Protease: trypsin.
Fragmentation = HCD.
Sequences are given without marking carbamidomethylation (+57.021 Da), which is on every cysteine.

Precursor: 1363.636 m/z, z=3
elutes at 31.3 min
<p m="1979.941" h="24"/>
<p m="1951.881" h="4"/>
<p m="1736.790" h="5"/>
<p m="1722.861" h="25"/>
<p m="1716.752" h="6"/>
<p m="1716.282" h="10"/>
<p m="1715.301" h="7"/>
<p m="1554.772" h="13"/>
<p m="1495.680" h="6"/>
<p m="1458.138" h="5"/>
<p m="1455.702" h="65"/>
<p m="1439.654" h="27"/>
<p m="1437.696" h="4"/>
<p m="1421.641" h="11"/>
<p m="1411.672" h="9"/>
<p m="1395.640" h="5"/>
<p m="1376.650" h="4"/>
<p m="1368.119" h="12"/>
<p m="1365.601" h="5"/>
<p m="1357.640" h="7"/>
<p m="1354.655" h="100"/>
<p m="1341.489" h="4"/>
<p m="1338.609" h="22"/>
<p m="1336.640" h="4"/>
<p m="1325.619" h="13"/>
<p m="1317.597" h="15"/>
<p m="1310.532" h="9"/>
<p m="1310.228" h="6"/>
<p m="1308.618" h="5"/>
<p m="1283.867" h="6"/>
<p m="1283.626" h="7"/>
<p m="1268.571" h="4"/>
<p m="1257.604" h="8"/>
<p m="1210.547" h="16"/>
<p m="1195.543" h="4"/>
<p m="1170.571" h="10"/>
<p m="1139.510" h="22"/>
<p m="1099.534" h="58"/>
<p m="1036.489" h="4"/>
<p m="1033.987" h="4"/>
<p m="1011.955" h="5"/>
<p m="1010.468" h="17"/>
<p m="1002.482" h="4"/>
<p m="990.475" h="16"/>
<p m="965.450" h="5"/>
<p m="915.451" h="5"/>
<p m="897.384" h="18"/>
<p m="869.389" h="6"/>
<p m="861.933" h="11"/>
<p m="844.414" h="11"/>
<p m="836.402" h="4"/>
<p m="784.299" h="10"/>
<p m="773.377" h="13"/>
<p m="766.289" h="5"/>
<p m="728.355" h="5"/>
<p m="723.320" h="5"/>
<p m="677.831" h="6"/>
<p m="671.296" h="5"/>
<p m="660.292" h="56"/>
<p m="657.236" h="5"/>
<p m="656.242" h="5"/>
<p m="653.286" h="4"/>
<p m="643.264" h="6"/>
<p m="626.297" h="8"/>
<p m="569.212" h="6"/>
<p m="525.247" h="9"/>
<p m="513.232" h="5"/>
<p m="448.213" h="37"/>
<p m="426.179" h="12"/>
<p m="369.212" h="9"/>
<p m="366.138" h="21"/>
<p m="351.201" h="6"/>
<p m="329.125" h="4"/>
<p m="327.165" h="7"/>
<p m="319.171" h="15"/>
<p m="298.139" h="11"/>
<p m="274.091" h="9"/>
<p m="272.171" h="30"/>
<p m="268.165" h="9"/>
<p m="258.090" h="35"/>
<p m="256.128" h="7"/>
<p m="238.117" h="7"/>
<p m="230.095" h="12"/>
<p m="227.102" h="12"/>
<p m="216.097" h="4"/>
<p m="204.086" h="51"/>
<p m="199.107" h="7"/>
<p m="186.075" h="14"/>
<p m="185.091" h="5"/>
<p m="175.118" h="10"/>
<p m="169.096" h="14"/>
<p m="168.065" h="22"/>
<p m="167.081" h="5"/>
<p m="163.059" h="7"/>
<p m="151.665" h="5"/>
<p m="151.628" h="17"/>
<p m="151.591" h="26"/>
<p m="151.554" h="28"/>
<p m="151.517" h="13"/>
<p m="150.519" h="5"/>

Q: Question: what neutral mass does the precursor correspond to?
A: Applying (m/z − 1.00728) × 3 yields 4087.886 Da.

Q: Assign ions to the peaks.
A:
167.081 SP-18 internal
169.096 PA internal
175.118 y1
185.091 SP internal
199.107 TP internal
216.097 y4-17^2
227.102 PE internal
230.095 PC-28 internal
238.117 ASP-18 internal
256.128 ASP internal
258.090 PC internal
268.165 PAV internal
298.139 PEA internal
319.171 y3
327.165 QTP internal
329.125 CPA internal
369.212 PAVT internal
426.179 PCPA internal
448.213 y4
513.232 PEASQ internal
525.247 PCPAV internal
569.212 b5
626.297 PCPAVT internal
643.264 y6-17
656.242 b6
660.292 y6
677.831 y14^2
723.320 PCHSQL internal
728.355 y15^2
766.289 b7-18
773.377 y7
784.299 b7
844.414 y8
861.933 y18^2
869.389 a8
897.384 b8
915.451 y9
990.475 y20^2
1002.482 y10
1010.468 b9
1011.955 b19^2
1033.987 y21^2
1099.534 y11
1139.510 b10
1170.571 y12
1210.547 b11
1257.604 y13
1268.571 y26-17^2
1317.597 b25^2
1325.619 y27^2
1336.640 y14-18
1338.609 b12
1354.655 y14
1357.640 precursor-18^3
1368.119 b26^2
1421.641 b13-18
1437.696 y15-18
1439.654 b13
1455.702 y15
1495.680 b29^2
1554.772 y16
1715.301 b34^2
1722.861 y18
1736.790 b16
1951.881 b18
1979.941 y20

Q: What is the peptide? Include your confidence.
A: SSPCHSQLLEAQTPEASQASPCPAVTPSAPSAALPDEGSR, probability 99%